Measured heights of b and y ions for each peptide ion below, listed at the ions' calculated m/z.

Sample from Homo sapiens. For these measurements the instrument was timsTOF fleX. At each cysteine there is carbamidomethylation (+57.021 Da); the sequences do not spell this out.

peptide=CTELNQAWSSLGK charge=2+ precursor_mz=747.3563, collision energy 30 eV
mass=262.086, height=32 b2
mass=391.128, height=71 b3
mass=404.250, height=49 y4
mass=491.282, height=100 y5
mass=504.212, height=66 b4
mass=618.255, height=43 b5
mass=677.362, height=81 y6
mass=746.314, height=62 b6
mass=748.399, height=74 y7
mass=817.351, height=33 b7
mass=876.457, height=65 y8
mass=990.500, height=83 y9
mass=1003.430, height=30 b8
mass=1090.462, height=28 b9
mass=1103.584, height=40 y10
mass=1177.494, height=6 b10
mass=1232.627, height=28 y11
mass=1290.578, height=16 b11

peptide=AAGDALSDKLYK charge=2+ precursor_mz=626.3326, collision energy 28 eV
mass=499.251, height=42 b6
mass=551.355, height=63 y4
mass=753.414, height=100 y6
mass=937.535, height=68 y8
mass=1109.584, height=8 y10

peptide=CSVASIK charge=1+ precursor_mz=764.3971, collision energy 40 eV
mass=248.070, height=94 b2
mass=347.138, height=66 b3
mass=347.229, height=93 y3
mass=418.175, height=100 b4
mass=418.266, height=73 y4
mass=505.208, height=67 b5
mass=517.334, height=66 y5
mass=604.366, height=60 y6
mass=618.292, height=72 b6